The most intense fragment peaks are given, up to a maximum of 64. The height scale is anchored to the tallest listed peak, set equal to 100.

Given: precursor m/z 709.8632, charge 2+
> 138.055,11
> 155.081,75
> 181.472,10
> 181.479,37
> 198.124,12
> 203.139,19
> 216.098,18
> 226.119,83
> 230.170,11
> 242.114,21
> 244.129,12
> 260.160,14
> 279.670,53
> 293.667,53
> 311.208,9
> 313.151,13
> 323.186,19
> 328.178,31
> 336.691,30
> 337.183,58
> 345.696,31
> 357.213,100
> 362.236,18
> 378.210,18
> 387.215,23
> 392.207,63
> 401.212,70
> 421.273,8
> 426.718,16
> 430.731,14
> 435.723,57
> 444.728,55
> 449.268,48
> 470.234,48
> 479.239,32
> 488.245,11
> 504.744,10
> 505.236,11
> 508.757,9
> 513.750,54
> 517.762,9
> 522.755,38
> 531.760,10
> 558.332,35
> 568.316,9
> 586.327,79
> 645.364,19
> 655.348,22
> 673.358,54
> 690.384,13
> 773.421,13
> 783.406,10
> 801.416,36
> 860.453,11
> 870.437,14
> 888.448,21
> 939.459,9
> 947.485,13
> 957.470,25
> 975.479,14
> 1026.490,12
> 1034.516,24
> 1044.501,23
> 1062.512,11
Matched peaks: 155.08 [int(PG)] | 203.14 [y2] | 216.10 [int(SQ)] | 226.12 [int(PGA)] | 242.11 [int(SPG)] | 260.16 [y3] | 313.15 [int(SPGA)] | 357.21 [y4] | 362.24 [b1] | 421.27 [a2] | 435.72 [b6-H2O++] | 444.73 [b6++] | 449.27 [b2] | 479.24 [b7-H2O++] | 488.25 [b7++] | 522.76 [b8-H2O++] | 531.76 [b8++] | 558.33 [a3] | 568.32 [b3-H2O] | 586.33 [b3] | 645.36 [a4] | 655.35 [b4-H2O] | 673.36 [b4] | 773.42 [a5] | 783.41 [b5-H2O] | 801.42 [b5] | 860.45 [a6] | 870.44 [b6-H2O] | 888.45 [b6] | 947.49 [a7] | 957.47 [b7-H2O] | 975.48 [b7] | 1034.52 [a8] | 1044.50 [b8-H2O] | 1062.51 [b8]
Putative peptide: (tmtpro)-GSHSQSSSPGAL
Confidence in the match: almost certain
PTMs: a TMTpro tag on the N-terminus
Molecular formula: C52[13C]7H96N16[15N]2O22
Monoisotopic mass: 1417.7122 Da
Precursor mass error: -0.3 ppm
Explained intensity: 58%
Bonds covered: 10 of 11
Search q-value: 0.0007
Measured neutral mass: 1417.712 Da
Cleavage: one end was not made by the enzyme
Residues whose order the peaks leave open: A11-L12

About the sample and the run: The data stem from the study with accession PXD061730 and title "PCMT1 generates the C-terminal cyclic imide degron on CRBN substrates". Organisms in this study: Homo sapiens and Mus musculus. Experimental condition: run type: fraction series; material: hippocampus; tmt channels: wild type and Crbn knockout mice (4 each); fraction: 14. The sample was digested using trypsin. Instrument used: Orbitrap Eclipse. Fragmentation used: HCD.